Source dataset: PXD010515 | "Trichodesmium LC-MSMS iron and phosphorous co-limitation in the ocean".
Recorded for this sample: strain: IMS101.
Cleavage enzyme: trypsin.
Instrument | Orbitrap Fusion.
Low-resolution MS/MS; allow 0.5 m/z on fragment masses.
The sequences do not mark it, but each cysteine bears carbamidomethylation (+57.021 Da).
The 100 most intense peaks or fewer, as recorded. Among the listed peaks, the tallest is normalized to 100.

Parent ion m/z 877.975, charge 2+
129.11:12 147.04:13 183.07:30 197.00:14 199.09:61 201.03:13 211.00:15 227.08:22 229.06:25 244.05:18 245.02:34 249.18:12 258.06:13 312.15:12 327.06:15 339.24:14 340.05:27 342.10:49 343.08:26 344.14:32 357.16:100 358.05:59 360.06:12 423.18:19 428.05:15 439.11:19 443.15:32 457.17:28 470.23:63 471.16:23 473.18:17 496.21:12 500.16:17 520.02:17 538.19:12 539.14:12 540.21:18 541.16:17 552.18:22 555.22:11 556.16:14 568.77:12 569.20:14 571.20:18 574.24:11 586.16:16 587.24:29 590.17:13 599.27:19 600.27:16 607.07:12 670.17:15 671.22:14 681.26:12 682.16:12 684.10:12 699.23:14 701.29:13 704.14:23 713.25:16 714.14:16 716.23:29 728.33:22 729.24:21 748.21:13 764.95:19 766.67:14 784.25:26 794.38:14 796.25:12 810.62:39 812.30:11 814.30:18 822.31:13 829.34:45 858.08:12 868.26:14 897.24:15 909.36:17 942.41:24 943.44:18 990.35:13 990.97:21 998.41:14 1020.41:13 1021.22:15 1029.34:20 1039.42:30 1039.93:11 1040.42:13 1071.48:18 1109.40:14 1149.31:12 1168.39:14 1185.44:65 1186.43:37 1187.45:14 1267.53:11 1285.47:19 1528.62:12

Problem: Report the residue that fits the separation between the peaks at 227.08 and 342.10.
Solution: The gap amounts to 115.02; the matching residue is aspartate (D) at residue mass 115.03.

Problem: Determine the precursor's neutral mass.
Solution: 1753.935 Da = 2 × (m/z − 1.00728).

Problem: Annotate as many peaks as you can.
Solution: 147.04 is y_1, 199.09 is a_2, 227.08 is b_2, 342.10 is b_3, 357.16 is y_3, 443.15 is a_4, 470.23 is y_4, 471.16 is b_4, 552.18 is b_5-18, 599.27 is y_5, 728.33 is y_6, 764.95 is y_13(2+), 796.25 is b_7-17, 829.34 is y_7, 909.36 is b_8-17, 942.41 is y_8, 943.44 is y_8 iso1, 1071.48 is y_9, 1185.44 is y_10, 1186.43 is y_10 iso1, 1267.53 is b_11-18, 1285.47 is b_11, 1528.62 is y_13

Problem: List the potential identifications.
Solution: {"LLDEVNELTEELPLK": 0.99}

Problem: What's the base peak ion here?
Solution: Peak m/z 357.16 -> y_3: the last 3 residues (PLK), charge 1+.

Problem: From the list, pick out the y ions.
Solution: y1, y3, y4, y5, y6, y7, y8, y9, y10 and y13.

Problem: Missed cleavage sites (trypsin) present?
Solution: No.

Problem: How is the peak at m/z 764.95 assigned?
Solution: m/z 764.95, ion y_13(2+), the last 13 residues (DEVNELTEELPLK), charge 2+.